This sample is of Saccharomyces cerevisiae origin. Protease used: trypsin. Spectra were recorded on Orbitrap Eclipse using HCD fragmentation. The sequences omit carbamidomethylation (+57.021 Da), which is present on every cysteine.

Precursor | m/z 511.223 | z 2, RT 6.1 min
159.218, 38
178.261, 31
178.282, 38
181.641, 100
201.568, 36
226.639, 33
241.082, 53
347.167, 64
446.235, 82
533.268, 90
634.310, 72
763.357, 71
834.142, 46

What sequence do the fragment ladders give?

The precursor ion (m/z 511.223, charge 2+) has a neutral mass of 1020.431 Da.

y series (read from the C-terminus; start 19.018, water plus a proton):
y(n) 347.167: +328.149 = a stretch of undetermined residues
y(n) 446.235: +99.068 = V
y(n) 533.268: +87.033 = S
y(n) 634.310: +101.042 = T
y(n) 763.357: +129.047 = E
Step from the final y ion to the whole peptide (MH+): 258.08 = a mass that would fit E + E

These steps get as far as [gap 258.08]ETSV[gap 328.149], leaving the gaps open.

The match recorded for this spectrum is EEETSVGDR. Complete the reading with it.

258.08 = EE (calculated 258.085)
328.149 = GDR (calculated 328.150)
Whole peptide: calculated 1020.436 Da, measured 1020.431.

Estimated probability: 0.99
Peak labels:
b2-H2O	241.082
y3	347.167
y4	446.235
y5	533.268
y6	634.310
y7	763.357